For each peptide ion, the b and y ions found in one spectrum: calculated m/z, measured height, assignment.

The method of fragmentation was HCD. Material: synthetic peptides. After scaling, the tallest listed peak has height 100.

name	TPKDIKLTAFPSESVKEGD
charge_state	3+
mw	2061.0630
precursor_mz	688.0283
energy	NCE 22
mass/charge | INTENSITY % | ion
---: | ---: | ---:
134.045 | 5 | y1
191.066 | 2 | y2
199.108 | 4 | b2
320.109 | 4 | y3
327.203 | 3 | b3
398.750 | 4 | b7(2+)
442.230 | 4 | b4
448.204 | 8 | y4
449.274 | 8 | b8(2+)
474.219 | 82 | y9(2+)
484.792 | 18 | b9(2+)
547.272 | 3 | y5
547.754 | 19 | y10(2+)
555.314 | 7 | b5
558.327 | 100 | b10(2+)
606.853 | 12 | b11(2+)
633.796 | 2 | y12(2+)
634.304 | 9 | y6
650.369 | 5 | b12(2+)
683.409 | 4 | b6
690.338 | 2 | y13(2+)
714.890 | 8 | b13(2+)
758.406 | 4 | b14(2+)
763.347 | 4 | y7
796.493 | 3 | b7
807.940 | 8 | b15(2+)
810.928 | 4 | y15(2+)
850.379 | 11 | y8
868.441 | 4 | y16(2+)
871.988 | 5 | b16(2+)
897.540 | 1 | b8
932.489 | 4 | y17(2+)
947.432 | 61 | y9
968.578 | 5 | b9
1094.500 | 7 | y10
1115.646 | 15 | b10
1165.537 | 3 | y11

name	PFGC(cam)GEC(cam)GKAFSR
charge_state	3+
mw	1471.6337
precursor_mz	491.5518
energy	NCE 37
mass/charge | INTENSITY % | ion
---: | ---: | ---:
175.119 | 31 | y1
245.128 | 21 | b2
262.151 | 19 | y2
302.150 | 7 | b3
409.219 | 38 | y3
413.205 | 28 | y7(2+)
462.181 | 4 | b4
477.727 | 5 | y8(2+)
480.257 | 100 | y4
506.237 | 40 | y9(2+)
519.202 | 3 | b5
586.253 | 49 | y10(2+)
606.252 | 3 | b11(2+)
608.352 | 23 | y5
614.763 | 75 | y11(2+)
648.245 | 4 | b6
665.373 | 69 | y6
688.298 | 34 | y12(2+)
825.404 | 82 | y7
954.446 | 20 | y8
1011.468 | 79 | y9
1171.498 | 8 | y10
1228.520 | 9 | y11

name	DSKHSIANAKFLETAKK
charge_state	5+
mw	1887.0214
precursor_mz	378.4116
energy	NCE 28
mass/charge | INTENSITY % | ion
---: | ---: | ---:
147.113 | 90 | y1
173.626 | 7 | y3(2+)
203.066 | 13 | b2
224.150 | 67 | y4(2+)
234.614 | 50 | b4(2+)
275.208 | 60 | y2
279.501 | 10 | y7(3+)
334.672 | 10 | b6(2+)
345.213 | 23 | y6(2+)
346.245 | 67 | y3
351.521 | 10 | b10(3+)
370.190 | 17 | b7(2+)
400.544 | 13 | b11(3+)
407.571 | 47 | y11(3+)
418.747 | 77 | y7(2+)
427.212 | 23 | b8(2+)
438.238 | 43 | b12(3+)
445.266 | 13 | y12(3+)
447.293 | 100 | y4
462.730 | 10 | b9(2+)
474.277 | 20 | y13(3+)
482.795 | 27 | y8(2+)
518.313 | 20 | y9(2+)
519.963 | 23 | y14(3+)
526.778 | 33 | b10(2+)
555.252 | 13 | b5
575.335 | 33 | y10(2+)
576.335 | 77 | y5
600.312 | 27 | b11(2+)
610.854 | 77 | y11(2+)
689.419 | 40 | y6
721.375 | 13 | b13(2+)
739.373 | 13 | b7
836.488 | 20 | y7
924.453 | 10 | b9

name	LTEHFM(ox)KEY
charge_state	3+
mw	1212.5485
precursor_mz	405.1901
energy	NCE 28
mass/charge | INTENSITY % | ion
---: | ---: | ---:
182.081 | 17 | y1
215.139 | 5 | b2
311.124 | 2 | y2
435.694 | 46 | y6(2+)
439.219 | 8 | y3
500.216 | 14 | y7(2+)
550.740 | 100 | y8(2+)
586.254 | 7 | y4
733.323 | 15 | y5
870.381 | 11 | y6

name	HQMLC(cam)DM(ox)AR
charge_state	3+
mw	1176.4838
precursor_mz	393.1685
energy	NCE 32
mass/charge | INTENSITY % | ion
---: | ---: | ---:
175.119 | 29 | y1
246.156 | 26 | y2
266.125 | 100 | b2
334.628 | 2 | y5(2+)
393.191 | 34 | y3
397.165 | 84 | b3
508.218 | 41 | y4
510.249 | 32 | b4
668.249 | 23 | y5
781.333 | 2 | y6
785.307 | 2 | b6

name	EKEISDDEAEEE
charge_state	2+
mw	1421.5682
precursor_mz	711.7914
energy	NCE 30
mass/charge | INTENSITY % | ion
---: | ---: | ---:
148.060 | 100 | y1
258.145 | 15 | b2
277.103 | 47 | y2
387.187 | 28 | b3
406.146 | 11 | y3
473.704 | 6 | b8(2+)
477.183 | 9 | y4
500.271 | 30 | b4
509.222 | 6 | b9(2+)
573.743 | 6 | b10(2+)
587.304 | 6 | b5
638.265 | 2 | b11(2+)
702.330 | 13 | b6
817.357 | 19 | b7
923.311 | 4 | y8
946.400 | 26 | b8
1017.437 | 40 | b9
1146.480 | 55 | b10
1275.522 | 19 | b11

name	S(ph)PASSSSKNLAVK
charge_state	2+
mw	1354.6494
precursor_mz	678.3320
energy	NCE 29
mass/charge | INTENSITY % | ion
---: | ---: | ---:
147.113 | 22 | y1
246.181 | 16 | y2
265.058 | 9 | b2
317.218 | 6 | y3
336.096 | 16 | b3
423.128 | 5 | b4
430.302 | 4 | y4
467.272 | 3 | y9(2+)
510.788 | 19 | y10(2+)
520.226 | 2 | b10(2+)
544.345 | 4 | y5
546.306 | 44 | y11(2+)
594.833 | 100 | y12(2+)
672.440 | 3 | y6
759.472 | 7 | y7
846.504 | 14 | y8
933.536 | 26 | y9
1020.568 | 87 | y10
1091.605 | 8 | y11
1110.483 | 7 | b11
1209.551 | 4 | b12

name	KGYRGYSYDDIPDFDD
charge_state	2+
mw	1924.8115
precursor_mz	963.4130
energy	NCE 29
mass/charge | INTENSITY % | ion
---: | ---: | ---:
249.072 | 6 | y2
396.140 | 12 | y3
505.288 | 2 | b4
511.167 | 2 | y4
545.751 | 2 | b9(2+)
603.265 | 29 | b10(2+)
608.220 | 100 | y5
659.807 | 16 | b11(2+)
708.333 | 3 | b12(2+)
721.304 | 8 | y6
725.373 | 3 | b6
765.847 | 14 | b13(2+)
839.381 | 5 | b14(2+)
896.894 | 7 | b15(2+)
975.468 | 2 | b8
1090.495 | 8 | b9
1205.522 | 55 | b10
1318.606 | 32 | b11

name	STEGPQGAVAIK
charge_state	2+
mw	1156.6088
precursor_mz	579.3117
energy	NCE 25
mass/charge | INTENSITY % | ion
---: | ---: | ---:
147.113 | 27 | y1
189.087 | 35 | b2
260.197 | 11 | y2
318.130 | 10 | b3
331.234 | 21 | y3
375.151 | 14 | b4
392.240 | 32 | y8(2+)
420.751 | 18 | y9(2+)
430.302 | 11 | y4
485.272 | 43 | y10(2+)
501.340 | 5 | y5
535.796 | 15 | y11(2+)
558.361 | 37 | y6
600.262 | 3 | b6
686.420 | 5 | y7
728.321 | 3 | b8
783.472 | 54 | y8
827.389 | 5 | b9
840.494 | 100 | y9
898.427 | 6 | b10
969.536 | 47 | y10
1011.511 | 7 | b11

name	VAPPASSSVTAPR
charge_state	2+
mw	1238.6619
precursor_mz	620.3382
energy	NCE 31
mass/charge | INTENSITY % | ion
---: | ---: | ---:
486.759 | 8 | y10(2+)
535.285 | 100 | y11(2+)
804.421 | 2 | y8
875.458 | 2 | y9
972.511 | 8 | y10
1069.564 | 2 | y11

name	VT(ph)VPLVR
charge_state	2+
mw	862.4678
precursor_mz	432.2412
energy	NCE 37
mass/charge | INTENSITY % | ion
---: | ---: | ---:
175.119 | 27 | y1
242.666 | 26 | y4(2+)
274.187 | 8 | y2
281.090 | 2 | b2
387.271 | 13 | y3
484.324 | 100 | y4
583.393 | 20 | y5

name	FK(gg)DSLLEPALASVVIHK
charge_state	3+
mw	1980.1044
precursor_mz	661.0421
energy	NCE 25
mass/charge | INTENSITY % | ion
---: | ---: | ---:
147.113 | 8 | y1
284.172 | 5 | y2
377.235 | 5 | y7(2+)
390.214 | 7 | b2
397.256 | 4 | y3
409.724 | 5 | b6(2+)
433.777 | 9 | y8(2+)
469.295 | 2 | y9(2+)
474.245 | 9 | b7(2+)
496.324 | 8 | y4
505.241 | 2 | b3
517.821 | 100 | y10(2+)
522.772 | 12 | b8(2+)
558.290 | 20 | b9(2+)
582.343 | 6 | y11(2+)
595.393 | 5 | y5
614.832 | 9 | b10(2+)
650.351 | 9 | b11(2+)
682.425 | 32 | y6
693.867 | 2 | b12(2+)
705.357 | 23 | b5
753.462 | 46 | y7
796.456 | 11 | y15(2+)
818.441 | 29 | b6
866.546 | 22 | y8
918.007 | 4 | b16(2+)
937.583 | 9 | y9
947.483 | 65 | b7
1034.636 | 37 | y10
1115.573 | 17 | b9

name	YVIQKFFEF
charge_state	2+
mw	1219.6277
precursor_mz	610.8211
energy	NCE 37
mass/charge | INTENSITY % | ion
---: | ---: | ---:
166.086 | 67 | y1
263.139 | 100 | b2
376.223 | 11 | b3
442.197 | 5 | y3
504.282 | 3 | b4
589.266 | 3 | y4
632.377 | 2 | b5
717.361 | 46 | y5
779.445 | 9 | b6
845.419 | 12 | y6
926.513 | 3 | b7
958.503 | 9 | y7

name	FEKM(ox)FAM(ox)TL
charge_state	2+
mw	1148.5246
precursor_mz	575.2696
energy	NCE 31
mass/charge | INTENSITY % | ion
---: | ---: | ---:
132.102 | 80 | y1
233.150 | 100 | y2
277.118 | 37 | b2
380.185 | 11 | y3
459.198 | 25 | b7(2+)
509.722 | 12 | b8(2+)
699.317 | 17 | b5
770.354 | 25 | b6
873.421 | 23 | y7